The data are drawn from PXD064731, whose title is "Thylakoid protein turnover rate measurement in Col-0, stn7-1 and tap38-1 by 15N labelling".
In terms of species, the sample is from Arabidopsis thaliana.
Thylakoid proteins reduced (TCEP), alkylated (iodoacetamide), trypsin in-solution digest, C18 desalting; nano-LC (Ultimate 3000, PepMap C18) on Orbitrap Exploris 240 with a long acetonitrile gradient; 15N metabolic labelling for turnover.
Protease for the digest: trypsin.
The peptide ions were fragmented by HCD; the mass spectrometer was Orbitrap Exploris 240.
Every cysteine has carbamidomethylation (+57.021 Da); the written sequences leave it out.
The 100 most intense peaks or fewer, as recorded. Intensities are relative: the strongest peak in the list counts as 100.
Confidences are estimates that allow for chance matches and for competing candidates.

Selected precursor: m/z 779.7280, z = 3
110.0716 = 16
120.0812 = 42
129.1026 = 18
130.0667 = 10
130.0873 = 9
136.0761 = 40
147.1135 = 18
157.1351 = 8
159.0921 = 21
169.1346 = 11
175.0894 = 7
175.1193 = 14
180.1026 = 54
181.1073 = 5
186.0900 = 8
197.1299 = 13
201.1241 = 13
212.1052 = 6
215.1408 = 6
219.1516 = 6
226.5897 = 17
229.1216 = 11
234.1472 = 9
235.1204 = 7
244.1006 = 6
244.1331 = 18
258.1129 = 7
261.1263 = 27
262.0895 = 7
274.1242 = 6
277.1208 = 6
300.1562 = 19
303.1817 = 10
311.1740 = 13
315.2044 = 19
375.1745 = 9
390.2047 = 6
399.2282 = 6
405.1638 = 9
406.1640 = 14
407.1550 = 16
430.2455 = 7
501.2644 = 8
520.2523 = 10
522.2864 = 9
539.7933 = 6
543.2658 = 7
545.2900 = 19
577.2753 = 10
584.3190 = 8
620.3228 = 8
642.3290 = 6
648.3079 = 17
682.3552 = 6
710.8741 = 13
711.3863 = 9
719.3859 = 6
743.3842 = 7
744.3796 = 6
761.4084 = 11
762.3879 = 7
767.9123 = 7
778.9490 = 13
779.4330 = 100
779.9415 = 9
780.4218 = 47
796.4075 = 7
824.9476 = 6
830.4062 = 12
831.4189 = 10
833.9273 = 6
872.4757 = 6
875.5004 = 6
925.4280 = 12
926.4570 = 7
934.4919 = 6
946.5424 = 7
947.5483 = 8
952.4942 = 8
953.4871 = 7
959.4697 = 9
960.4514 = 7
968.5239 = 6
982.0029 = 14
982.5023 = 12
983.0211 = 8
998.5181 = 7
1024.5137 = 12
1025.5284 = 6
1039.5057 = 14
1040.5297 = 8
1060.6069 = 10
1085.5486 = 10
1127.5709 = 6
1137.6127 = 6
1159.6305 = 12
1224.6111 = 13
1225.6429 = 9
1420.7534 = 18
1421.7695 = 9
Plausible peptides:
* LM(ox)NPSLMNPVSLVENHPLCR (firm)
PTMs: oxidation on M2
Chemical formula: C99H165N29O30S3
Monoisotopic mass: 2336.1439 Da
Backbone bonds with an ion: 11 of 19
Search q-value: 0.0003
Marked peaks: [(110.0716, "immonium H"), (175.1193, "y1"), (197.1299, "b2-64"), (261.1263, "b2"), (311.1740, "b3-64"), (375.1745, "b3"), (545.2900, "y4"), (682.3552, "y5"), (710.8741, "y12^2+"), (767.9123, "y13^2+"), (796.4075, "y6"), (925.4280, "y7"), (982.0029, "y17^2+"), (982.5023, "y17^2+ isotope"), (1024.5137, "y8"), (1224.6111, "y10"), (1420.7534, "y12")]